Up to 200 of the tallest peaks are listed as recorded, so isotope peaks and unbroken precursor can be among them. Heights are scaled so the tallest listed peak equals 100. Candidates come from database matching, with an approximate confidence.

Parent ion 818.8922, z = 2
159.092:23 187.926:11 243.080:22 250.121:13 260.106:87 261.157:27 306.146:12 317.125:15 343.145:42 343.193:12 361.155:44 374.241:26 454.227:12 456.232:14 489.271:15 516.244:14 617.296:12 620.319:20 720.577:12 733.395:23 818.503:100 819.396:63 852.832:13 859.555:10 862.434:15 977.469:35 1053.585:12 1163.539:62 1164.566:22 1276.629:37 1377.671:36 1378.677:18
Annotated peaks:
159.092 immonium W
243.080 b2-NH3
260.106 b2
261.157 y2
343.145 b3-H2O
361.155 b3
374.241 y3
456.232 b4-H2O
489.271 y4
516.244 int. TLWD
620.319 y5
733.395 y6
862.434 y7
977.469 y8
1163.539 y9
1276.629 y10
1377.671 y11
1378.677 y11 isotope
Putative peptide: MQTLWDEIMDINK [0.99]
Modified residues: none
Theoretical neutral mass: 1635.7637 Da
Precursor error: +3.8 ppm
Share of listed intensity explained: 64%
Cleavages seen: 10 of 12
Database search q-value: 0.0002

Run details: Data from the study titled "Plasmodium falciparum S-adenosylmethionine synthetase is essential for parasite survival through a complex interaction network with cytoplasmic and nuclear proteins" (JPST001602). Recorded for this sample: organism: Plasmodium falciparum; strain: NF54; extract: streptavidin pull-down of biotinylated proteins; method: nanoLC-MS/MS Orbitrap Exploris 480 DDA positive mode. For digestion, trypsin was used. MS/MS fragmentation: HCD.